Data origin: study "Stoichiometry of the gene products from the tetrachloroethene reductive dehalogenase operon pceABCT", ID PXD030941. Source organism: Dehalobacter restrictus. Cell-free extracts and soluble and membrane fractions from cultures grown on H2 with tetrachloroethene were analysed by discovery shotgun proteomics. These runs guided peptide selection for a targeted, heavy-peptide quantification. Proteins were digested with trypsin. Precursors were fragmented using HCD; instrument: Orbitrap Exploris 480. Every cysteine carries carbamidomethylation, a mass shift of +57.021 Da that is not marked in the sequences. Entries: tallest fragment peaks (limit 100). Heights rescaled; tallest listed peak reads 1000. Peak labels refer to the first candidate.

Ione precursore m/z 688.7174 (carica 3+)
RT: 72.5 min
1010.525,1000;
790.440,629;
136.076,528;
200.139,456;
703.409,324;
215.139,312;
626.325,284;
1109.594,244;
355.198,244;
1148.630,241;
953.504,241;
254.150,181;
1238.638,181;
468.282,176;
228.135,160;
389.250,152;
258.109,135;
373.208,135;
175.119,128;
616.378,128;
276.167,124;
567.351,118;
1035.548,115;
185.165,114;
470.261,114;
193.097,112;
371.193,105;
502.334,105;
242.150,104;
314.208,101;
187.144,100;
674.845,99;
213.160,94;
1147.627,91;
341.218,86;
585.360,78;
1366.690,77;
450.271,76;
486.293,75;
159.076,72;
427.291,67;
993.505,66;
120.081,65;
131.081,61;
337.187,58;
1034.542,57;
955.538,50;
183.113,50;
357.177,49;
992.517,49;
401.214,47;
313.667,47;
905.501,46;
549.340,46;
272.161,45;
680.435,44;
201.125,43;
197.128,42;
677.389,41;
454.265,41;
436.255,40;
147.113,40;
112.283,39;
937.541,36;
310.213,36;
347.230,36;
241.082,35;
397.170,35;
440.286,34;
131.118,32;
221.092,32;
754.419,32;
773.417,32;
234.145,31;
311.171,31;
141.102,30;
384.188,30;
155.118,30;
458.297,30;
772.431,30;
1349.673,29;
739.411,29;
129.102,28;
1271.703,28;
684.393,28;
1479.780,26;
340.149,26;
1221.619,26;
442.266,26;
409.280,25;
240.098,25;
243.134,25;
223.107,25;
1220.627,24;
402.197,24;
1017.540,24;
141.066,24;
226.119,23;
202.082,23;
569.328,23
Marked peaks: 175.119 y1 +R | 276.167 y2 +T | 389.250 y3 +I | 502.334 y4 +L | 616.378 y5 +N | 703.409 y6 +S | 790.440 y7 +S | 953.504 y8 +Y | 1010.525 y9 +G | 1109.594 y10 +V | 1238.638 y11 +E | 1366.690 y12 +Q | 1479.780 y13 +I | 159.076 b2 +GT | 272.161 b3 +I | 373.208 b4 +T | 486.293 b5 +I | 585.360 b6 +V | 955.538 b9 +IQE | 772.431 y7-H2O | 773.417 y7-NH3 | 992.517 y9-H2O | 993.505 y9-NH3 | 1220.627 y11-H2O | 1221.619 y11-NH3 | 1349.673 y12-NH3 | 674.845 y12-H2O²⁺ | 141.066 b2-H2O | 254.150 b3-H2O | 355.198 b4-H2O | 468.282 b5-H2O | 567.351 b6-H2O | 680.435 b7-H2O | 937.541 b9-H2O | 131.081 a2 | 458.297 a5 | 185.165 int. IV-CO | 187.144 int. TI-CO | 193.097 int. GY-CO | 197.128 int. TI-H2O | 200.139 int. NL-CO | 202.082 int. SN | 213.160 int. IV | 215.139 int. TI | 221.092 int. GY | 228.135 int. NL | 240.098 int. QE-H2O | 242.150 int. IQ | 258.109 int. QE | 314.208 int. TIV | 341.218 int. VIQ | 357.177 int. QEV | 371.193 int. IQE | 402.197 int. SSNL | 427.291 int. ITIV | 442.266 int. NLIT | 470.261 int. VIQE | 136.076 immonium Y
Rank 1: GTITIVIQEVGYSSNLITR 0.99
Cleavages seen: 17 of 18 | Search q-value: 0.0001 | Species: Dehalobacter restrictus | Precursor neutral mass: 2063.130 Da | Order not fixed by the main ion series: G1-T2